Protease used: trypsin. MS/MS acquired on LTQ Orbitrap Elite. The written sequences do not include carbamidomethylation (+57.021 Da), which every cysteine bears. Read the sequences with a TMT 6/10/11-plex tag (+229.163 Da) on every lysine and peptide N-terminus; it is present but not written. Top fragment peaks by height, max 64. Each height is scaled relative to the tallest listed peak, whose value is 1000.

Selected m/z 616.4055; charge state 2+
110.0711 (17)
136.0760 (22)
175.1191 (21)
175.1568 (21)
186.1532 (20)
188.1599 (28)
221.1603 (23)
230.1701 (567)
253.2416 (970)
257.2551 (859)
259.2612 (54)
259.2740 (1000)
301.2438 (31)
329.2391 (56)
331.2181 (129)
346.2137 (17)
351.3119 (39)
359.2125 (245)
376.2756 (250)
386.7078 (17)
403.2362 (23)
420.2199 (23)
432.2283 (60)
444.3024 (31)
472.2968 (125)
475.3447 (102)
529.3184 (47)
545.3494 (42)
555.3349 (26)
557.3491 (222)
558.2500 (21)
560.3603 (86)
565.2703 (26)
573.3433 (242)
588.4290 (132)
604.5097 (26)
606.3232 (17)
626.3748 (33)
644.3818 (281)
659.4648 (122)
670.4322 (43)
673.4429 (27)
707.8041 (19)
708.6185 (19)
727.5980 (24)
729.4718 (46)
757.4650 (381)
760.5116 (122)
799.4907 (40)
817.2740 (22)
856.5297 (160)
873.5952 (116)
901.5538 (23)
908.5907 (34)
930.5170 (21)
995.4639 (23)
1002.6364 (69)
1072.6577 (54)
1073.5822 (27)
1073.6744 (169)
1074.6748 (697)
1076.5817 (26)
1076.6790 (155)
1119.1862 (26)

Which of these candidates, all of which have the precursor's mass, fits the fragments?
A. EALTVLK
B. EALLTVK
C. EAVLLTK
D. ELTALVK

D
Match counts for b and y ions: 6 for A, 6 for B, 5 for C and 12 for D.

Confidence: 90%
Close rivals: ELTAIVK (5%)
Peak identities (top candidate):
- whole tag, 230.1701
- b5, 757.4650
- b4, 644.3818
- y1, 376.2756
- b1, 359.2125
- b3, 573.3433
- b6, 856.5297
- y3, 588.4290
- a1, 331.2181
- b2, 472.2968
- y5, 760.5116
- y4, 659.4648
- y6, 873.5952
- y2, 475.3447
- a5, 729.4718
- a3, 545.3494
- b4-H2O, 626.3748
- a2, 444.3024
- b3-H2O, 555.3349